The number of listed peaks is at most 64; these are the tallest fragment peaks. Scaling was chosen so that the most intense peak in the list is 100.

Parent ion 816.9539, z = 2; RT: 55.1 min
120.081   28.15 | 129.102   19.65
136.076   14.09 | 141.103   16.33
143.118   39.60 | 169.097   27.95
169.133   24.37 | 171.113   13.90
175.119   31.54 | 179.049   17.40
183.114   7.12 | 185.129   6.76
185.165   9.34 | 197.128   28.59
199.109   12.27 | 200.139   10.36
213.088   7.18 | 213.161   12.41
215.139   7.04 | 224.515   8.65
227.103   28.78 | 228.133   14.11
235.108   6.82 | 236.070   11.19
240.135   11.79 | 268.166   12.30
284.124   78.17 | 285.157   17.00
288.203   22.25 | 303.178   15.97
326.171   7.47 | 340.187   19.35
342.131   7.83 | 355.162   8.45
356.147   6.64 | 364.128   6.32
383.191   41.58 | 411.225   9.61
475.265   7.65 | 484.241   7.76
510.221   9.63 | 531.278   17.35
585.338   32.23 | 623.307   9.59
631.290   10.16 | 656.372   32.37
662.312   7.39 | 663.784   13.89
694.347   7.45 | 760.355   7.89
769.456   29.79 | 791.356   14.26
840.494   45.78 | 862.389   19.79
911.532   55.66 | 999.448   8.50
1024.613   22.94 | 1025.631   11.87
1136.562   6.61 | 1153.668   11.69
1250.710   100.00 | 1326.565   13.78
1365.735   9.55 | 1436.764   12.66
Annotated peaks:
m/z 175.12: y1 +R
m/z 288.20: y2 +L
m/z 585.34: y5 +PAE
m/z 656.37: y6 +A
m/z 769.46: y7 +L
m/z 840.49: y8 +A
m/z 911.53: y9 +A
m/z 1024.61: y10 +L
m/z 1153.67: y11 +E
m/z 1250.71: y12 +P
m/z 1365.74: y13 +D
m/z 1436.76: y14 +A
m/z 197.13: b2 +VP
m/z 268.17: b3 +A
m/z 383.19: b4 +D
m/z 169.13: a2
m/z 141.10: internal-PA-28
m/z 169.10: internal-PA
m/z 185.13: internal-LA
m/z 199.11: internal-PE-28
m/z 213.09: internal-DP
m/z 227.10: internal-PE
m/z 240.14: internal-APA
m/z 284.12: internal-PAD
m/z 340.19: internal-PEL
m/z 342.13: internal-DPE
m/z 411.23: internal-PELA
m/z 510.22: internal-PADPE
m/z 623.31: internal-PADPEL
Hits:
1. VPADPELAALAPAELR [99%]
Modifications: none
Error: +3.0 ppm
Matched intensity: 63%
Cleavages seen: 12 of 15
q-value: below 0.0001
Precursor neutral mass: 1631.893 Da

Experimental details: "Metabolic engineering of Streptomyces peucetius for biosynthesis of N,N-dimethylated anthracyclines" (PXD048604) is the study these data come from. Source species: Streptomyces peucetius subsp. caesius. Proteolytic enzyme: trypsin. Acquired on Q Exactive HF with HCD.